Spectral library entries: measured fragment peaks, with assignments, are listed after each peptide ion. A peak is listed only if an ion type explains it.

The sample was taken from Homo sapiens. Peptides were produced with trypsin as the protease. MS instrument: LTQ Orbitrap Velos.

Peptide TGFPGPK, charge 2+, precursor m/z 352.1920
(70.066, 49)[imm P] (74.061, 79)[a1] (84.081, 7)[imm K-NH3] (120.081, 74)[imm F]
(129.102, 7)[y1-H2O] (131.081, 8)[a2] (155.081, 13)[int. PG] (159.077, 8)[b2]
(226.155, 10)[y2-H2O] (244.165, 37)[y2] (301.186, 39)[y3] (398.238, 100)[y4]
Est. probability: 90%

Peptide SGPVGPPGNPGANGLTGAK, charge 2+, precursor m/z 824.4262
(127.087, 31)[int. GP-CO] (129.102, 12)[y1-H2O] (147.112, 11)[y1] (155.081, 38)[int. GP]
(169.133, 51)[int. PV-CO] (197.128, 5)[int. PV] (224.103, 11)[b3-H2O] (226.118, 10)[int. PGA]
(242.113, 30)[b3] (252.133, 13)[int. GPP] (254.150, 13)[int. GPV] (269.124, 12)[int. PGN]
(275.171, 19)[y3] (323.172, 6)[b4-H2O] (366.178, 23)[int. PPGN] (370.208, 9)[a5]
(376.218, 16)[y4] (380.193, 15)[b5-H2O] (398.202, 5)[b5] (423.198, 12)[int. PGNPG]
(546.324, 18)[y6] (625.827, 48)[y14^2] (660.368, 12)[y7] (867.475, 5)[y10-H2O]
(885.478, 100)[y10] (999.525, 6)[y11] (1056.540, 15)[y12] (1153.595, 40)[y13]
(1250.648, 28)[y14] (1307.659, 18)[y15]
Est. probability: 99%

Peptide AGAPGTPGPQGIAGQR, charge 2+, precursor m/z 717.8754
(101.071, 14)[a2] (127.086, 24)[int. PG-CO] (129.066, 7)[b2] (155.081, 71)[int. PG]
(159.076, 6)[int. GT] (172.108, 15)[a3] (175.119, 20)[y1] (226.118, 25)[int. PQ]
(238.118, 32)[int. PGT-H2O] (256.129, 28)[int. PGT] (283.140, 6)[int. GPQ] (360.199, 6)[y3]
(380.193, 6)[int. PGPQ] (413.729, 28)[y8^2] (431.235, 8)[y4] (437.212, 9)[b6-H2O]
(490.767, 45)[y10^2] (532.283, 7)[y11-H2O^2] (601.341, 25)[y6] (826.449, 23)[y8]
(883.474, 24)[y9] (963.499, 8)[y10-NH3] (980.524, 100)[y10]
Est. probability: 99%